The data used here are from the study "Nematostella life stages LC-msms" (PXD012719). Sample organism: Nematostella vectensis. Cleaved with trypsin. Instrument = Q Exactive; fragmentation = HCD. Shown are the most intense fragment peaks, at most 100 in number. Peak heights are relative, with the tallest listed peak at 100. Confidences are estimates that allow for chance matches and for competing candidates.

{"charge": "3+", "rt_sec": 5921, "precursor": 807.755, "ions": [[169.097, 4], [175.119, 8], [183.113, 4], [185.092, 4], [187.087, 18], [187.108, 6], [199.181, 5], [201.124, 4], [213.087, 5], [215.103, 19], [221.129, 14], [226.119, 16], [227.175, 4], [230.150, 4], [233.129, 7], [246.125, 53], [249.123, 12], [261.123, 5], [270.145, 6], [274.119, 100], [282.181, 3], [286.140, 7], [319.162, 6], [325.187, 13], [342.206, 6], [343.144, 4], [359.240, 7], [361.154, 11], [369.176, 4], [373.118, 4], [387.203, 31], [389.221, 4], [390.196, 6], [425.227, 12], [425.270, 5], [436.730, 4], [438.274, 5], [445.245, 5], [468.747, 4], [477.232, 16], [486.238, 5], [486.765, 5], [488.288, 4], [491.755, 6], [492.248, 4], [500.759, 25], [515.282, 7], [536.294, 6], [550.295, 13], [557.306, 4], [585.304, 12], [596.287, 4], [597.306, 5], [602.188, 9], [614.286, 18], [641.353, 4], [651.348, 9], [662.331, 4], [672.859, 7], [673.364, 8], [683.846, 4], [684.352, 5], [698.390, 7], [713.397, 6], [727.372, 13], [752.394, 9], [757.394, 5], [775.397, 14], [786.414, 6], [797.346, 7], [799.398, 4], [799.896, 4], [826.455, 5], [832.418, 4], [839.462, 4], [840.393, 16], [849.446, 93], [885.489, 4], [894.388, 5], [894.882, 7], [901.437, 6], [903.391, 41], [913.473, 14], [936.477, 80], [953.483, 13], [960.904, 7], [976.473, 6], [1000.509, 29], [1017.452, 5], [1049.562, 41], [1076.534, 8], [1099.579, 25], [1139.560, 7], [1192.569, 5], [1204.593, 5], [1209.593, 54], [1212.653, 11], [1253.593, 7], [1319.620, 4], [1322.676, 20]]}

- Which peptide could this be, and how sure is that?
  VDATKPYPQVIC[+57.0215]LSPTYELAR
Confidence: 0.99

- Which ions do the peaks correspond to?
  175.119 -> y1; 359.240 -> y3; 488.288 -> y4; 651.348 -> y5; 752.394 -> y6; 849.446 -> y7; 425.227 -> y7²⁺; 936.477 -> y8; 468.747 -> y8²⁺; 1049.562 -> y9; 1209.593 -> y10; 1322.676 -> y11; 215.103 -> b2; 286.140 -> b3; 515.282 -> b5; 775.397 -> b7; 436.730 -> b8²⁺; 1000.509 -> b9; 500.759 -> b9²⁺; 1099.579 -> b10; 550.295 -> b10²⁺; 1212.653 -> b11; 832.418 -> y7-NH3; 1192.569 -> y10-NH3; 369.176 -> b4-H2O; 757.394 -> b7-H2O; 491.755 -> b9-H2O²⁺; 492.248 -> b9-NH3²⁺; 187.108 -> a2; 183.113 -> int LS-H2O; 185.092 -> int SP; 201.124 -> int LS; 226.119 -> int PQ; 230.150 -> int TK; 233.129 -> int PY-CO; 261.123 -> int PY; 325.187 -> int PQV; 343.144 -> int C[+57.0215]LS-H2O; 361.154 -> int C[+57.0215]LS; 387.203 -> int IC[+57.0215]L; 389.221 -> int KPY; 438.274 -> int PQVI; 477.232 -> int YELA; 486.238 -> int PYPQ; 585.304 -> int PYPQV; 698.390 -> int PYPQVI
Probable second peptide in the scan: TFLNWINEGDHLR, charge 2, m/z 807.90; its peaks: 249.123 -> b2; 597.306 -> y5; 662.331 -> b5; 840.393 -> y7; 953.483 -> y8; 1139.560 -> y9